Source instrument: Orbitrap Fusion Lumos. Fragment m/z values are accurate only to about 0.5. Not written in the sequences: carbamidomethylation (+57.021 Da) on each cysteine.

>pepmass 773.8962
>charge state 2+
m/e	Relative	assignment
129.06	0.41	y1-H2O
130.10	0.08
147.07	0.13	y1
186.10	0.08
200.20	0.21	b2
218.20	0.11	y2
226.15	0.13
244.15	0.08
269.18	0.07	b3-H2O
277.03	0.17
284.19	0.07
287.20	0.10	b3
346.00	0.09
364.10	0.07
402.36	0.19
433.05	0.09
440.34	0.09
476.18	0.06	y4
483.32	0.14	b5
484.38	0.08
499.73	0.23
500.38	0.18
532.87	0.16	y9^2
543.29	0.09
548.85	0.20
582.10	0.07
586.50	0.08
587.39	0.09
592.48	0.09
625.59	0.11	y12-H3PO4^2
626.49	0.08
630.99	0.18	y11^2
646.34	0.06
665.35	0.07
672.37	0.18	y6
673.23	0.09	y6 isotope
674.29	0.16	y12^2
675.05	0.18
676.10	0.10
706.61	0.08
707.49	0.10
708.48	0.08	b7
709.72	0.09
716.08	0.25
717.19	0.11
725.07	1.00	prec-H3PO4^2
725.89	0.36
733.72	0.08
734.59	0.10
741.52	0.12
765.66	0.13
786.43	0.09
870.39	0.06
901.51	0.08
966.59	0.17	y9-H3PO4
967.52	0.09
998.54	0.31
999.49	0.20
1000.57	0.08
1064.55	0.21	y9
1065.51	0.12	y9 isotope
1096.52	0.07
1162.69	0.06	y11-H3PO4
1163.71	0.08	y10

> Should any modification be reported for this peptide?
Yes. To report: phosphorylation on S8.

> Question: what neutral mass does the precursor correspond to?
1545.778 Da, where the mass equals 2 times (m/z − 1.00728).

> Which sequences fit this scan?
  AKSPVPKS(ph)PVEEAK	0.99

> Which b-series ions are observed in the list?
b2, b3, b5 and b7.

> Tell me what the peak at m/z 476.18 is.
For m/z 476.18, the assignment is y4: the last 4 residues (EEAK), charge 1+.

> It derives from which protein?
Neurofilament medium polypeptide (NEFM, P07197), residues 678 to 691.

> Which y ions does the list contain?
y1, y2, y4, y6, y9, y10, y11 and y12.